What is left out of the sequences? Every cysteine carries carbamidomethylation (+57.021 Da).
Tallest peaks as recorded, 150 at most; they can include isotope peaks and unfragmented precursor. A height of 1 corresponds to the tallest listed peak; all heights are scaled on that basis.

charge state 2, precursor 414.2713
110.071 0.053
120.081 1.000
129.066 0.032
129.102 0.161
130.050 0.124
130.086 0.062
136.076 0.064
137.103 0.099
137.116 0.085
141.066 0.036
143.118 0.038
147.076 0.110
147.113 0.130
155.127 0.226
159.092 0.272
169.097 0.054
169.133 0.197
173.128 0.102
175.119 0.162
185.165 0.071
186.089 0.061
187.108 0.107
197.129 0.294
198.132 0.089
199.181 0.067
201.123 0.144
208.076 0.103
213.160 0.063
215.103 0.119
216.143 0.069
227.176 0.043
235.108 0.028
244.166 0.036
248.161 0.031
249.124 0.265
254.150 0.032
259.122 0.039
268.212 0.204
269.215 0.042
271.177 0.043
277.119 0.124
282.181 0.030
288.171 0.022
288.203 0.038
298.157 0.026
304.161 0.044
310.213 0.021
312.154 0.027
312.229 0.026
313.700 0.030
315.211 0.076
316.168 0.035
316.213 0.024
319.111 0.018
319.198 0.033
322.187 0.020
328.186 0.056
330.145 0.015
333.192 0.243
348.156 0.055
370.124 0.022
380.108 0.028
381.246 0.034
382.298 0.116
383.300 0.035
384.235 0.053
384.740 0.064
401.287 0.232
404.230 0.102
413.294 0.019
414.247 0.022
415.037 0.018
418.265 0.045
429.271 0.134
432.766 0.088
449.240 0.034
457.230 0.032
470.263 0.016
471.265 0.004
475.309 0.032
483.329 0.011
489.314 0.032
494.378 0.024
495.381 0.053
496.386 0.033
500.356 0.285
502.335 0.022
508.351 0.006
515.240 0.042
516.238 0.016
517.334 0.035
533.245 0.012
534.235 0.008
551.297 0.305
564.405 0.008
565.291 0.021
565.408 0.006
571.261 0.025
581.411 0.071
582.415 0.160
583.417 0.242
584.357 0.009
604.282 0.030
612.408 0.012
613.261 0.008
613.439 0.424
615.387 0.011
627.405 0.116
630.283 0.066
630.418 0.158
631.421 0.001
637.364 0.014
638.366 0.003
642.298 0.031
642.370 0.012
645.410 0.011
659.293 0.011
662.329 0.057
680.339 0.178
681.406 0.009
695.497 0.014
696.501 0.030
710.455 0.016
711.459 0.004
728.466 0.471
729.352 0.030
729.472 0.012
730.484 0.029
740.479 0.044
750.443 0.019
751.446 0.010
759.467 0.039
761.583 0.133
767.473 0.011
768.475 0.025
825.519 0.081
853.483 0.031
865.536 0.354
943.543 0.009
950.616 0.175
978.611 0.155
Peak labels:
  175.119 y1
  288.203 y2
  401.287 y3
  500.356 y4
  613.439 y5
  728.466 y6
  215.103 b2
  328.186 b3
  271.177 y2-NH3
  483.329 y4-NH3
  710.455 y6-H2O
  187.108 a2
  711.459 y6-H2O 13C
  729.472 y6 13C
Ranked matches:
- VDLVILR - 70%
- VDIVILR - 30%
Neutral mass: 826.528 Da

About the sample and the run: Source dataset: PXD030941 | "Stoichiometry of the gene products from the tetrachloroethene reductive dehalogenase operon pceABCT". Protease: trypsin. The experiment used Orbitrap Exploris 480 as its mass spectrometer.